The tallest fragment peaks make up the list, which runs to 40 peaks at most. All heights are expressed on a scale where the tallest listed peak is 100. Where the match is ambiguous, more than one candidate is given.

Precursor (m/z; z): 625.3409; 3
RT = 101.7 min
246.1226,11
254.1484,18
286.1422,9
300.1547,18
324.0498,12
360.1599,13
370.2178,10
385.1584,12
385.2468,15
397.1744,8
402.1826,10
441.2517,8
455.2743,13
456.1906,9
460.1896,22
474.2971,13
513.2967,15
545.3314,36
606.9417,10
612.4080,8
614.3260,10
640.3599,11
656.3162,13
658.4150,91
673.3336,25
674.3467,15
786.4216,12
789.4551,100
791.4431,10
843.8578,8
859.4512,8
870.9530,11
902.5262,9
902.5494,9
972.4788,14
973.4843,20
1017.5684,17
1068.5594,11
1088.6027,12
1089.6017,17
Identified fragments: 474.2971 = y4, 545.3314 = y5, 658.4150 = y6, 789.4551 = y7, 902.5494 = y8, 1017.5684 = y9, 1088.6027 = y10, 385.2468 = b4, 513.2967 = b5, 673.3336 = b6, 786.4216 = b7, 972.4788 = b9, 254.1484 = b3-H2O, 656.3162 = b6-NH3, 1068.5594 = b10-NH3, 286.1422 = int ADV, 300.1547 = int LAD, 360.1599 = int DLM, 402.1826 = int IQC(+57.02), 460.1896 = int C(+57.02)LAD
Match: ATVIQC(+57.02)LADLMLADVLK [99%]
Modified residues: carbamidomethylation on C6 | Formula: C82H144N20O25S2 | Monoisotopic mass: 1873.0053 Da | Precursor error: -2.4 ppm | Share of listed intensity explained: 68% | Precursor neutral mass: 1873.001 Da

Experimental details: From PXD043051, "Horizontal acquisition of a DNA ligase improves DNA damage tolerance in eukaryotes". The sample originates from Adineta vaga. Sample details: material: whole animal soluble protein extract. Proteins were digested with trypsin. Run on timsTOF Pro.